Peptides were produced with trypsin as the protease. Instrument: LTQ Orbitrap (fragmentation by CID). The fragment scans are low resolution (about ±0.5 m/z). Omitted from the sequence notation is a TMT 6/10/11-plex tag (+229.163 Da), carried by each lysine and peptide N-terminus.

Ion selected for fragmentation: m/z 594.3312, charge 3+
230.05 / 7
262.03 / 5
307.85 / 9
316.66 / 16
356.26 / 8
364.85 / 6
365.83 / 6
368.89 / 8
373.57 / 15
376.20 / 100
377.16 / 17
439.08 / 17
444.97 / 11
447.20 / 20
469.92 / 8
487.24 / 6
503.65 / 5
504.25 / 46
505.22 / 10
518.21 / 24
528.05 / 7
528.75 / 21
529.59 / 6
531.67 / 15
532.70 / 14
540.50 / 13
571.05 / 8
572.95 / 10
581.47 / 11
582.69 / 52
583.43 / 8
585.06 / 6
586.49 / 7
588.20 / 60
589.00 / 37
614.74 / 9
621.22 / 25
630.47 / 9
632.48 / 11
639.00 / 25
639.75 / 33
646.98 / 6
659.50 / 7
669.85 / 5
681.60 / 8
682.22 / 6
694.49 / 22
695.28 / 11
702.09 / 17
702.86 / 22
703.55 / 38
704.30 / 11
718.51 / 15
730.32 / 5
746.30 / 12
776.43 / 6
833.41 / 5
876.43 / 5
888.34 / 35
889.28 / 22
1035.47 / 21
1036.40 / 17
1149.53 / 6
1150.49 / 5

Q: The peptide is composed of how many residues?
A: The peptide has 10 residues.

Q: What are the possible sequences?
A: VMIEWFNQQK [99%]

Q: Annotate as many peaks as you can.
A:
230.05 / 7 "n/a"
262.03 / 5 "n/a"
307.85 / 9 "n/a"
316.66 / 16 "y3 2+"
356.26 / 8 "n/a"
364.85 / 6 "n/a"
365.83 / 6 "n/a"
368.89 / 8 "n/a"
373.57 / 15 "y4 2+"
376.20 / 100 "y1"
377.16 / 17 "y1 isotope"
439.08 / 17 "n/a"
444.97 / 11 "b5 2+"
447.20 / 20 "y5 2+"
469.92 / 8 "n/a"
487.24 / 6 "y2-NH3"
503.65 / 5 "n/a"
504.25 / 46 "y2"
505.22 / 10 "y2 isotope"
518.21 / 24 "b6 2+"
528.05 / 7 "n/a"
528.75 / 21 "n/a"
529.59 / 6 "n/a"
531.67 / 15 "n/a"
532.70 / 14 "n/a"
540.50 / 13 "y6 2+"
571.05 / 8 "n/a"
572.95 / 10 "n/a"
581.47 / 11 "n/a"
582.69 / 52 "n/a"
583.43 / 8 "n/a"
585.06 / 6 "n/a"
586.49 / 7 "n/a"
588.20 / 60 "precursor-H2O 3+"
589.00 / 37 "n/a"
614.74 / 9 "n/a"
621.22 / 25 "n/a"
630.47 / 9 "b8-H2O 2+"
632.48 / 11 "n/a"
639.00 / 25 "n/a"
639.75 / 33 "b8 2+"
646.98 / 6 "n/a"
659.50 / 7 "n/a"
669.85 / 5 "n/a"
681.60 / 8 "n/a"
682.22 / 6 "n/a"
694.49 / 22 "b9-H2O 2+"
695.28 / 11 "n/a"
702.09 / 17 "n/a"
702.86 / 22 "n/a"
703.55 / 38 "b9 2+"
704.30 / 11 "n/a"
718.51 / 15 "n/a"
730.32 / 5 "n/a"
746.30 / 12 "y4"
776.43 / 6 "n/a"
833.41 / 5 "n/a"
876.43 / 5 "y5-NH3"
888.34 / 35 "b5"
889.28 / 22 "b5 isotope"
1035.47 / 21 "b6"
1036.40 / 17 "b6 isotope"
1149.53 / 6 "b7"
1150.49 / 5 "b7 isotope"

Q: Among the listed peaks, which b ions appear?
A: b5, b6, b7, b8 and b9.